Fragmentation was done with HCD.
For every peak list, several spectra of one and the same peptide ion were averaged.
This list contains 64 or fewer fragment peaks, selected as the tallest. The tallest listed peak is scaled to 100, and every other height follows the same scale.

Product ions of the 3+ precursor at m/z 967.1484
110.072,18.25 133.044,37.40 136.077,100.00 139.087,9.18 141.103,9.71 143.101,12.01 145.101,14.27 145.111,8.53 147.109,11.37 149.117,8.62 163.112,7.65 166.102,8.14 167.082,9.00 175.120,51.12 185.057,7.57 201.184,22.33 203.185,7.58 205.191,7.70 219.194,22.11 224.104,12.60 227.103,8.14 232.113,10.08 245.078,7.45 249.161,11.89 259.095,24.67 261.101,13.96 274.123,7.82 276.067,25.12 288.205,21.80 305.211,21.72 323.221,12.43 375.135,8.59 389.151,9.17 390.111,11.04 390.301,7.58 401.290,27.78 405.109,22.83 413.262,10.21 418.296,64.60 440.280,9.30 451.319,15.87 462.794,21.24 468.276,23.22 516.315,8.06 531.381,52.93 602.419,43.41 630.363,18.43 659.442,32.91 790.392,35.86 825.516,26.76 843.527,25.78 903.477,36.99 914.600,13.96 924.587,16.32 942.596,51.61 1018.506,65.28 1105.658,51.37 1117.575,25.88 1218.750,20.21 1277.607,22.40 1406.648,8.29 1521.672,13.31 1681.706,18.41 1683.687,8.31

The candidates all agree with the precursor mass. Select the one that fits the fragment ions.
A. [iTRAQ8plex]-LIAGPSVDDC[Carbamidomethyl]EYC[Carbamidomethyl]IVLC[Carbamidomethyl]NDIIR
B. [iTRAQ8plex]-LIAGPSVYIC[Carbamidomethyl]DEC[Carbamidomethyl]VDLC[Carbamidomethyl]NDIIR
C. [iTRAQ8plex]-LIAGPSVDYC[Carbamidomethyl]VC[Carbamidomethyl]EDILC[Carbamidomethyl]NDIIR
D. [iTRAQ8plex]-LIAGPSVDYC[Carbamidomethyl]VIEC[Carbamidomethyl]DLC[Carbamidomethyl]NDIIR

[iTRAQ8plex]-LIAGPSVYIC[Carbamidomethyl]DEC[Carbamidomethyl]VDLC[Carbamidomethyl]NDIIR, option B. In terms of matched b and y ions, the counts are 13 for A, 21 for B, 13 for C and 14 for D.

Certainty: 99%
Peak annotations: 133.04 (immonium C(cam)), 136.08 (immonium Y), 175.12 (y(1)), 245.08 (int(DE)), 274.12 (int(IC[Carbamidomethyl])), 276.07 (int(C[Carbamidomethyl]D)), 288.21 (y(2)), 305.21 (tag ion), 375.14 (int(C[Carbamidomethyl]VD)), 389.15 (int(IC[Carbamidomethyl]D)), 390.11 (int(C[Carbamidomethyl]ND)), 390.30 (a(1)), 401.29 (y(3)), 405.11 (int(C[Carbamidomethyl]DE)), 418.30 (b(1)), 516.32 (y(4)), 531.38 (b(2)), 602.42 (b(3)), 630.36 (y(5)), 659.44 (b(4)), 790.39 (y(6)), 825.52 (b(6)-H2O), 843.53 (b(6)), 903.48 (y(7)), 914.60 (a(7)), 924.59 (b(7)-H2O), 942.60 (b(7)), 1018.51 (y(8)), 1105.66 (b(8)), 1117.58 (y(9)), 1218.75 (b(9)), 1277.61 (y(10)), 1406.65 (y(11)), 1521.67 (y(12)), 1681.71 (y(13))